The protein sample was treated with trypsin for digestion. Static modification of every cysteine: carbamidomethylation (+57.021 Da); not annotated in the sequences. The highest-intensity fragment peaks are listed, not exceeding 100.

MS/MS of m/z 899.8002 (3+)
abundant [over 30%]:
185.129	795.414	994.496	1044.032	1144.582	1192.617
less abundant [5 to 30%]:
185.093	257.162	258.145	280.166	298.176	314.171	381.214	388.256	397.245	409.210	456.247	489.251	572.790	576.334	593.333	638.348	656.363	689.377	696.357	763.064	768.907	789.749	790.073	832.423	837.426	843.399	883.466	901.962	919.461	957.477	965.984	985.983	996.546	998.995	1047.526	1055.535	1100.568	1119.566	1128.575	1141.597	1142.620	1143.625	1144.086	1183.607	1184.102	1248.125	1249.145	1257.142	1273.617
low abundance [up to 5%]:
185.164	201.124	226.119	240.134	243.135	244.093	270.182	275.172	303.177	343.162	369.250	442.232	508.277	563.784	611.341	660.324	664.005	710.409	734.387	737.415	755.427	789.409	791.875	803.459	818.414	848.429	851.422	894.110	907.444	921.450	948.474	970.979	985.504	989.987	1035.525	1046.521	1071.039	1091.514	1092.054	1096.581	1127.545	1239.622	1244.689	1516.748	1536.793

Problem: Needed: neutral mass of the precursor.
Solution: 2696.379 Da [(m/z − 1.00728) × 3].

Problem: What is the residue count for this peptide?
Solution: 24 residues long.

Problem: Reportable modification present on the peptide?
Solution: No reportable modification.

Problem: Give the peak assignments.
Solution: 185.09 (internal-PS), 185.13 (b2), 201.12 (internal-SI), 243.14 (internal-LE), 257.16 (y2-H2O), 258.15 (y2-NH3), 270.18 (internal-IVG), 275.17 (y2), 280.17 (internal-PSI-H2O), 298.18 (internal-PSI), 314.17 (b3), 343.16 (internal-DVQ), 388.26 (y3), 397.25 (internal-PSIV), 572.79 (b11-NH3++), 576.33 (y5), 593.33 (b6-H2O), 611.34 (b6), 710.41 (b7), 768.91 (y13++), 795.41 (y21+++), 803.46 (y7), 837.43 (y14++), 901.96 (y15++), 957.48 (y16-NH3++), 965.98 (y16++), 985.98 (y17-NH3++), 994.50 (y17++), 1035.53 (y18-NH3++), 1044.03 (y18++), 1092.05 (y19-NH3++), 1100.57 (y19++), 1144.09 (y20++), 1183.61 (y21-H2O++), 1184.10 (y21-NH3++), 1192.62 (y21++), 1244.69 (y11), 1248.13 (y22-H2O++), 1257.14 (y22++), 1536.79 (y13)

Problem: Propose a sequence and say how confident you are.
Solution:
1) ALEPSIVGQEHYEVARDVQSTLQK (prob. 0.99)